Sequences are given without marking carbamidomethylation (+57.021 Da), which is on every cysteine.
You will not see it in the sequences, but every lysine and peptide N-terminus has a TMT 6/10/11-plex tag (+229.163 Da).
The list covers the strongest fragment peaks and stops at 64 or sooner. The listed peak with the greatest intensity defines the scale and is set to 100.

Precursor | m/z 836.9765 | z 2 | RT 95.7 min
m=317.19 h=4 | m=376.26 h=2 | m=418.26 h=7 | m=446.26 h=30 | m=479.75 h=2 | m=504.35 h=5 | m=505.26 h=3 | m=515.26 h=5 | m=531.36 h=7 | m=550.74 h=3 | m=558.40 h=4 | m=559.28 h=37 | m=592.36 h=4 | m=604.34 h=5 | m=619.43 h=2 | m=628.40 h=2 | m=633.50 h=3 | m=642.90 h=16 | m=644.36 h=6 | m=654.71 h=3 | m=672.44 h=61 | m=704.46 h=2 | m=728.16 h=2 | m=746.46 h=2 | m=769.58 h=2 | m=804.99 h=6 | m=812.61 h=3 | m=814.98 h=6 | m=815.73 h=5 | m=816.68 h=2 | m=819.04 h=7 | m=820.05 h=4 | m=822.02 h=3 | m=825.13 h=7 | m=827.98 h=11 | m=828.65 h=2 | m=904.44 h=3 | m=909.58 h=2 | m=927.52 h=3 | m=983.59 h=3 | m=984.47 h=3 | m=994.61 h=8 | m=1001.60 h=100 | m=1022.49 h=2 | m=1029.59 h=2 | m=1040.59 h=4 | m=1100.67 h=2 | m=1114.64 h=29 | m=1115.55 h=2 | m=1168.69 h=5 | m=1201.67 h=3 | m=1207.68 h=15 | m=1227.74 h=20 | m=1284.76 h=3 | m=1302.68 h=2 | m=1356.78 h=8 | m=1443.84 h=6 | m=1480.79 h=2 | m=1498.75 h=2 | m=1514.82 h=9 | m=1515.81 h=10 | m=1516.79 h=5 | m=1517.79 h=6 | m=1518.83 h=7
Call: SEILPASLQSATAR 0.99
Calculated monoisotopic mass: 1671.9358 Da
Mass error: +1.6 ppm
Intensity explained: 66%
Bonds covered: 9 of 13
Protein: Nuclear receptor coactivator 1 (NCOA1, Q15788)
Residues: 847-860
Taxon: Homo sapiens
Measured neutral mass: 1671.938 Da
Residues whose order the peaks leave open: A6-S7, S10-A13
Identified fragments:
m=317.19 h=4 [b1] | m=376.26 h=2 [n/a] | m=418.26 h=7 [n/a] | m=446.26 h=30 [b2] | m=479.75 h=2 [n/a] | m=504.35 h=5 [n/a] | m=505.26 h=3 [y5] | m=515.26 h=5 [n/a] | m=531.36 h=7 [a3] | m=550.74 h=3 [n/a] | m=558.40 h=4 [n/a] | m=559.28 h=37 [b3] | m=592.36 h=4 [n/a] | m=604.34 h=5 [n/a] | m=619.43 h=2 [n/a] | m=628.40 h=2 [n/a] | m=633.50 h=3 [y6] | m=642.90 h=16 [n/a] | m=644.36 h=6 [a4] | m=654.71 h=3 [n/a] | m=672.44 h=61 [b4] | m=704.46 h=2 [n/a] | m=728.16 h=2 [n/a] | m=746.46 h=2 [y7] | m=769.58 h=2 [b5] | m=804.99 h=6 [n/a] | m=812.61 h=3 [a6] | m=814.98 h=6 [n/a] | m=815.73 h=5 [n/a] | m=816.68 h=2 [n/a] | m=819.04 h=7 [n/a] | m=820.05 h=4 [n/a] | m=822.02 h=3 [n/a] | m=825.13 h=7 [n/a] | m=827.98 h=11 [p-H2O++] | m=828.65 h=2 [n/a] | m=904.44 h=3 [y9] | m=909.58 h=2 [b7-H2O] | m=927.52 h=3 [b7] | m=983.59 h=3 [y10-H2O] | m=984.47 h=3 [y10-NH3] | m=994.61 h=8 [n/a] | m=1001.60 h=100 [y10] | m=1022.49 h=2 [n/a] | m=1029.59 h=2 [n/a] | m=1040.59 h=4 [b8] | m=1100.67 h=2 [n/a] | m=1114.64 h=29 [y11] | m=1115.55 h=2 [y11 isotope] | m=1168.69 h=5 [b9] | m=1201.67 h=3 [n/a] | m=1207.68 h=15 [n/a] | m=1227.74 h=20 [y12] | m=1284.76 h=3 [n/a] | m=1302.68 h=2 [n/a] | m=1356.78 h=8 [y13] | m=1443.84 h=6 [n/a] | m=1480.79 h=2 [b13-H2O] | m=1498.75 h=2 [b13] | m=1514.82 h=9 [n/a] | m=1515.81 h=10 [n/a] | m=1516.79 h=5 [n/a] | m=1517.79 h=6 [n/a] | m=1518.83 h=7 [n/a]

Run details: Taxonomy: Homo sapiens. Conditions of this sample: run type: fraction series; strain: Jurkat; material: cells; health: T-cell acute lymphoblastic leukemia cell line; time: 4 hours; tmt channels: vehicle (DMSO) x3, ALV1 1 µM, ALV2 1 µM; fraction: 7. Protease used: trypsin. Recorded with CID fragmentation (instrument: Orbitrap Fusion Lumos). The fragment scans are low resolution (about ±0.5 m/z).